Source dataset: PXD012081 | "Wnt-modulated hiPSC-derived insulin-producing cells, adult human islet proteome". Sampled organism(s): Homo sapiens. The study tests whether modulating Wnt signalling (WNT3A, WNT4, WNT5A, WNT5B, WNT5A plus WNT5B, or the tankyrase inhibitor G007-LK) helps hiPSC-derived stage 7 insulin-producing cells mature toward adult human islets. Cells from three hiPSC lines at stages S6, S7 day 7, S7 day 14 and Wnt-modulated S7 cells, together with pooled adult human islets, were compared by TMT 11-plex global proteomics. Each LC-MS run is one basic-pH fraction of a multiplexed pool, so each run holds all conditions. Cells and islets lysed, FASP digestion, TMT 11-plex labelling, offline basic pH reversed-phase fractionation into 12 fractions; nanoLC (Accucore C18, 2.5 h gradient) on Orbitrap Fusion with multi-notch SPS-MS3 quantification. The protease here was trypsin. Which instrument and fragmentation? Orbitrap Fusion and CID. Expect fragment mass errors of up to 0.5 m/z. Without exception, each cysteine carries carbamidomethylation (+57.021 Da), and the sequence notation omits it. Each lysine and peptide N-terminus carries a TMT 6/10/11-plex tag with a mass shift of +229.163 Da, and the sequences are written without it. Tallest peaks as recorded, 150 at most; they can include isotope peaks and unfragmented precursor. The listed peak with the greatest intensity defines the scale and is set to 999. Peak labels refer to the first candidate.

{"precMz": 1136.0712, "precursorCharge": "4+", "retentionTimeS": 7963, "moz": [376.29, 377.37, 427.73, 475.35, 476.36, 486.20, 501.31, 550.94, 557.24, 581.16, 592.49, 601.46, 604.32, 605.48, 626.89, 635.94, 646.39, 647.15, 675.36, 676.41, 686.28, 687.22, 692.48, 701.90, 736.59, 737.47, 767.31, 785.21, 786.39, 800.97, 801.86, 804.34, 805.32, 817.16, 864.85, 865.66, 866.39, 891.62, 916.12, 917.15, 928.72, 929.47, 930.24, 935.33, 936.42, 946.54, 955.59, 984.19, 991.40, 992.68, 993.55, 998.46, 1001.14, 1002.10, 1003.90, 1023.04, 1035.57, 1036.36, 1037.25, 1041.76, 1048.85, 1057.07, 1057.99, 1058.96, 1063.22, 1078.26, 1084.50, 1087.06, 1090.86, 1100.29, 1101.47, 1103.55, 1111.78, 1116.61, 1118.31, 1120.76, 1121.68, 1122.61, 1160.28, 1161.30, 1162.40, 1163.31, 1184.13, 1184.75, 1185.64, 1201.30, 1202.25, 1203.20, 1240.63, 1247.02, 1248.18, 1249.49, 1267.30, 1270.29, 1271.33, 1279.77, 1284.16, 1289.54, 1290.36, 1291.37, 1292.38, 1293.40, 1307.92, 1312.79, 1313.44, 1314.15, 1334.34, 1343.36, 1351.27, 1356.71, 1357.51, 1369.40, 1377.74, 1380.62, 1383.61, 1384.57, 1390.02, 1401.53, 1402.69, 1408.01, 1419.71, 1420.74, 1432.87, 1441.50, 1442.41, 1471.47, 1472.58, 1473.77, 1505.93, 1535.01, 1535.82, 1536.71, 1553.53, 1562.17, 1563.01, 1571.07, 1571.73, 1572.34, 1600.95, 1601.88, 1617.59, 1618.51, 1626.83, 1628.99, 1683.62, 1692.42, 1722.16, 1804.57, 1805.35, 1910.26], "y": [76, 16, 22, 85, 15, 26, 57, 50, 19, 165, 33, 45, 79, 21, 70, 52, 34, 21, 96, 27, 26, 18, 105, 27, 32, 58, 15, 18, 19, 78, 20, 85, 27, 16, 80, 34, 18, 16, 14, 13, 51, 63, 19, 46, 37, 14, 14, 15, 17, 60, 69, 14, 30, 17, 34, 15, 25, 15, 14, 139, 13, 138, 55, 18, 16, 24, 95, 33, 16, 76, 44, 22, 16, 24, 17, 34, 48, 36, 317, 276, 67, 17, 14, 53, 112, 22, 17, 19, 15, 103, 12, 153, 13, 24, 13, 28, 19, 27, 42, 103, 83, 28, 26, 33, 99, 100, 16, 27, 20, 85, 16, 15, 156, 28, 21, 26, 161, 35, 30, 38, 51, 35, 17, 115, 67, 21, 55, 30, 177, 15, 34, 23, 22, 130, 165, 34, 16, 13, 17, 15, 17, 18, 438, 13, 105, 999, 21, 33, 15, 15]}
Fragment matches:
| m/z | ion |
|---|---|
| 376.29 | y1+ +K |
| 475.35 | y2+ +V |
| 604.32 | y3+ +E |
| 675.36 | y4+ +A |
| 804.34 | y5+ +E |
| 935.33 | y6+ +M |
| 1160.28 | y8+ +PQ |
| 581.16 | y8++ |
| 1291.37 | y9+ +M |
| 1419.71 | y10+ +Q |
| 1626.83 | y25++ |
| 1472.58 | b11+ |
| 864.85 | b13++ +QQ |
| 1057.07 | b16++ +QQQ |
| 1249.49 | b19++ +QQQ |
| 1313.44 | b20++ +Q |
| 1441.50 | b22++ +QQ |
| 1383.61 | b10-H2O+ |
| 1384.57 | b10-NH3+ |
| 692.48 | b10-H2O++ |
| 377.37 | y1+ iso1 |
| 476.36 | y2+ iso1 |
| 605.48 | y3+ iso1 |
| 676.41 | y4+ iso1 |
| 805.32 | y5+ iso1 |
| 1161.30 | y8+ iso1 |
| 1292.38 | y9+ iso1 |
| 1420.74 | y10+ iso1 |
| 1473.77 | b11+ iso1 |
Putative IDs:
1) TQHEEFVTSLAQQQQQQQQQQQQLQMPQMEAEVK | 0.99
Precursor mass error: +1.7 ppm
Share of listed intensity explained: 34%
Bond coverage: 16 of 33
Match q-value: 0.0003
Organism: Homo sapiens
Precursor neutral mass: 4540.256 Da
Order not fixed by the main ion series: T1-S9, L10-A11, Q23-L24, P27-Q28